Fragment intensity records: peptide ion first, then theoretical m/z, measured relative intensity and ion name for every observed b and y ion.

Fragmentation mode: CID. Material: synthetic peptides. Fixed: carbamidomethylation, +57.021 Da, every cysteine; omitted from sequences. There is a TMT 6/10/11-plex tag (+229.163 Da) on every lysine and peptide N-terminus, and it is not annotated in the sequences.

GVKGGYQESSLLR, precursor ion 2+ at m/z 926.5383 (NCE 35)
287.192; 5 b1 | 288.203; 4 y2 | 386.260; 11 b2 | 401.287; 4 y3 | 488.319; 5 y4 |
510.816; 4 b6(2+) | 555.283; 4 y10(2+) | 575.351; 93 y5 | 639.366; 20 b8(2+) | 682.882; 11 b9(2+) |
704.394; 16 y6 | 726.398; 65 b10(2+) | 733.912; 22 y11(2+) | 743.518; 40 b3 | 783.446; 100 y12(2+) |
800.539; 11 b4 | 832.452; 18 y7 | 839.482; 67 b12(2+) | 857.561; 11 b5 | 995.516; 7 y8 |
1020.624; 18 b6 | 1052.537; 15 y9 | 1109.559; 53 y10 | 1148.683; 20 b7 | 1277.725; 73 b8 |
1364.757; 9 b9 | 1451.789; 7 b10 | 1466.816; 25 y11 | 1564.874; 18 b11 | 1565.885; 15 y12 |
1677.958; 76 b12

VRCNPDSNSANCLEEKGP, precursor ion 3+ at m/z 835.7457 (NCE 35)
329.239; 2 b1 | 330.200; 1 y4(2+) | 380.210; 2 b4(2+) | 428.737; 4 b5(2+) | 451.263; 1 y6(2+) |
485.340; 5 b2 | 486.250; 52 b6(2+) | 529.766; 2 b7(2+) | 530.350; 17 y3 | 531.279; 7 y7(2+) |
586.788; 7 b8(2+) | 588.300; 3 y8(2+) | 623.819; 4 y9(2+) | 630.304; 8 b9(2+) | 645.370; 2 b3 |
659.393; 14 y4 | 665.822; 15 b10(2+) | 667.335; 2 y10(2+) | 722.844; 18 b11(2+) | 724.356; 3 y11(2+) |
759.413; 17 b4 | 767.872; 6 y12(2+) | 788.435; 48 y5 | 802.859; 100 b12(2+) | 859.401; 6 b13(2+) |
901.519; 14 y6 | 923.922; 9 b14(2+) | 930.933; 1 y15(2+) | 971.493; 12 b6 | 988.444; 15 b15(2+) |
1010.949; 5 y16(2+) | 1058.525; 5 b7 | 1061.550; 8 y7 | 1088.999; 5 y17(2+) | 1167.073; 11 b16(2+) |
1172.568; 2 b8 | 1175.593; 35 y8 | 1246.630; 2 y9 | 1259.600; 2 b9 | 1330.637; 5 b10 |
1444.680; 2 b11 | 1534.737; 7 y12

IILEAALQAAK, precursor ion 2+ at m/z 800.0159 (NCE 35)
343.254; 48 b1 | 376.276; 44 y1 | 447.313; 56 y2 | 456.338; 54 b2 | 515.808; 1 y8(2+) |
518.350; 71 y3 | 569.422; 46 b3 | 628.892; 14 y10(2+) | 646.409; 61 y4 | 698.465; 74 b4 |
759.493; 67 y5 | 769.502; 61 b5 | 830.530; 50 y6 | 840.539; 100 b6 | 901.567; 68 y7 |
953.623; 65 b7 | 1030.609; 51 y8 | 1081.682; 47 b8 | 1143.693; 57 y9 | 1152.719; 35 b9 |
1223.756; 27 b10 | 1256.778; 64 y10

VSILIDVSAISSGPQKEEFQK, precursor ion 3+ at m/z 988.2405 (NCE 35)
329.239; 13 b1 | 376.276; 21 y1 | 416.271; 15 b2 | 504.334; 8 y2 | 529.355; 25 b3 |
642.439; 45 b4 | 651.403; 21 y3 | 697.906; 18 y7(2+) | 746.432; 43 y8(2+) | 755.523; 36 b5 |
774.943; 39 y9(2+) | 780.445; 11 y4 | 818.459; 38 y10(2+) | 861.975; 68 y11(2+) | 870.550; 82 b6 |
909.488; 30 y5 | 918.517; 28 y12(2+) | 954.036; 16 y13(2+) | 969.618; 38 b7 | 997.552; 22 y14(2+) |
1027.617; 9 b16(2+) | 1047.086; 100 y15(2+) | 1056.650; 20 b8 | 1092.138; 15 b17(2+) | 1104.599; 66 y16(2+) |
1127.687; 15 b9 | 1156.659; 20 b18(2+) | 1161.141; 52 y17(2+) | 1217.683; 32 y18(2+) | 1230.193; 10 b19(2+) |
1240.771; 25 b10 | 1266.746; 8 y6 | 1274.225; 20 y19(2+) | 1294.223; 11 b20(2+) | 1317.741; 78 y20(2+) |
1327.803; 8 b11 | 1394.804; 20 y7 | 1414.835; 2 b12 | 1471.857; 4 b13 | 1491.857; 11 y8 |
1548.879; 14 y9 | 1568.910; 3 b14 | 1635.911; 14 y10 | 1696.968; 2 b15 | 1722.943; 13 y11 |
1836.027; 6 y12 | 1907.064; 1 y13 | 1994.096; 3 y14

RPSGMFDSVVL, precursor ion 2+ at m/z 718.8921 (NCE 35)
231.170; 2 y2 | 330.239; 2 y3 | 386.271; 2 b1 | 453.247; 2 b6(2+) | 510.760; 72 b7(2+) |
554.276; 24 b8(2+) | 603.811; 53 b9(2+) | 653.345; 100 b10(2+) | 1020.513; 2 b7 | 1051.513; 1 y10 |
1107.545; 4 b8 | 1206.614; 11 b9

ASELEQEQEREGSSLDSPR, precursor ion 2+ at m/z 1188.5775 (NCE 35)
359.204; 19 y3 | 674.347; 5 y6 | 745.348; 5 y13(2+) | 759.409; 19 b5 | 779.881; 10 b11(2+) |
809.377; 5 y14(2+) | 818.400; 10 y8 | 873.898; 10 y15(2+) | 887.467; 5 b6 | 930.440; 5 y16(2+) |
947.443; 5 y9 | 1009.479; 24 b16(2+) | 1016.510; 14 b7 | 1052.995; 10 b17(2+) | 1101.522; 10 b18(2+) |
1103.544; 24 y10 | 1144.568; 100 b8 | 1273.611; 10 b9 | 1429.712; 10 b10 | 1558.755; 10 b11 |
1617.746; 14 y14

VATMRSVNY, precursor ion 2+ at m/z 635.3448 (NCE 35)
296.124; 11 y2 | 329.239; 41 b1 | 395.193; 37 y3 | 400.276; 19 b2 | 438.252; 22 b6(2+) |
487.786; 33 b7(2+) | 501.323; 30 b3 | 544.808; 96 b8(2+) | 769.366; 11 y6 | 870.414; 30 y7 |
875.497; 4 b6 | 941.451; 100 y8 | 974.565; 7 b7

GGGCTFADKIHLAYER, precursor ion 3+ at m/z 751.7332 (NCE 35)
304.162; 2 y2 | 344.213; 2 b2 | 401.235; 2 b3 | 467.225; 4 y3 | 538.262; 7 y4 |
561.265; 5 b4 | 629.877; 100 y8(2+) | 651.346; 18 y5 | 662.313; 10 b5 | 676.855; 17 b9(2+) |
687.391; 20 y9(2+) | 733.397; 46 b10(2+) | 788.405; 20 y6 | 796.443; 5 y11(2+) | 801.927; 19 b11(2+) |
809.381; 5 b6 | 846.967; 4 y12(2+) | 858.469; 15 b12(2+) | 880.418; 4 b7 | 893.987; 14 b13(2+) |
901.489; 6 y7 | 926.982; 5 y13(2+) | 955.493; 5 y14(2+) | 975.519; 9 b14(2+) | 984.004; 4 y15(2+) |
995.445; 48 b8 | 1040.040; 36 b15(2+) | 1258.747; 3 y8 | 1373.774; 1 y9 | 1444.811; 1 y10

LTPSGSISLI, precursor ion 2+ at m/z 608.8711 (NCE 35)
245.186; 20 y2 | 332.218; 40 y3 | 444.302; 60 b2 | 445.302; 20 y4 | 772.440; 40 b6 |
773.440; 40 y8 | 885.524; 100 b7 | 972.556; 60 b8

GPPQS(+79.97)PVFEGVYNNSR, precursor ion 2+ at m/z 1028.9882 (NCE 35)
376.194; 29 y3 | 384.244; 3 b2 | 469.720; 2 y8(2+) | 481.297; 3 b3 | 490.237; 9 y4 |
543.254; 6 y9(2+) | 592.788; 4 y10(2+) | 609.356; 7 b4 | 641.315; 7 y11(2+) | 653.300; 9 y5 |
724.814; 2 y12(2+) | 752.369; 4 y6 | 776.354; 4 b5 | 788.843; 4 y13(2+) | 809.390; 34 y7 |
837.370; 14 y14(2+) | 873.407; 8 b6 | 885.896; 24 y15(2+) | 938.433; 24 y8 | 972.475; 33 b7 |
1085.501; 20 y9 | 1119.544; 8 b8 | 1184.569; 3 y10 | 1248.586; 15 b9 | 1281.622; 100 y11 |
1305.608; 4 b10 | 1404.676; 7 b11 | 1448.621; 2 y12 | 1567.740; 5 b12 | 1576.679; 3 y13 |
1673.732; 3 y14 | 1681.782; 10 b13 | 1770.785; 4 y15 | 1795.825; 1 b14 | 1882.857; 6 b15

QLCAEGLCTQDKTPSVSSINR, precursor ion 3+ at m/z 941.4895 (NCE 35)
358.229; 10 b1 | 471.313; 3 b2 | 576.310; 7 y5 | 631.344; 7 b3 | 659.388; 100 y10(2+) |
702.381; 3 b4 | 716.901; 10 y11(2+) | 762.410; 3 y7 | 831.423; 17 b5 | 859.463; 41 y8 |
888.445; 41 b6 | 911.470; 31 y14(2+) | 931.979; 14 b12(2+) | 960.511; 14 y9 | 968.012; 7 y15(2+) |
982.503; 24 b13(2+) | 996.523; 34 y16(2+) | 1001.529; 7 b7 | 1031.029; 3 b14(2+) | 1061.044; 10 y17(2+) |
1074.545; 7 b15(2+) | 1096.563; 14 y18(2+) | 1124.079; 17 b16(2+) | 1161.559; 7 b8 | 1176.578; 17 y19(2+) |
1233.120; 31 y20(2+) | 1267.653; 3 b19(2+) | 1317.769; 3 y10 | 1324.675; 24 b20(2+) | 1432.796; 3 y11 |
1505.693; 38 b11

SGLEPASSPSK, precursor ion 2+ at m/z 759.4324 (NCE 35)
317.202; 4 b1 | 374.224; 8 b2 | 376.276; 7 y1 | 463.308; 2 y2 | 487.308; 20 b3 |
560.361; 30 y3 | 616.350; 83 b4 | 647.393; 15 y4 | 713.403; 5 b5 | 734.425; 13 y5 |
784.440; 7 b6 | 805.462; 4 y6 | 871.472; 8 b7 | 902.514; 100 y7 | 958.504; 12 b8 |
1031.557; 12 y8 | 1142.589; 3 b10 | 1144.641; 3 y9 | 1201.663; 7 y10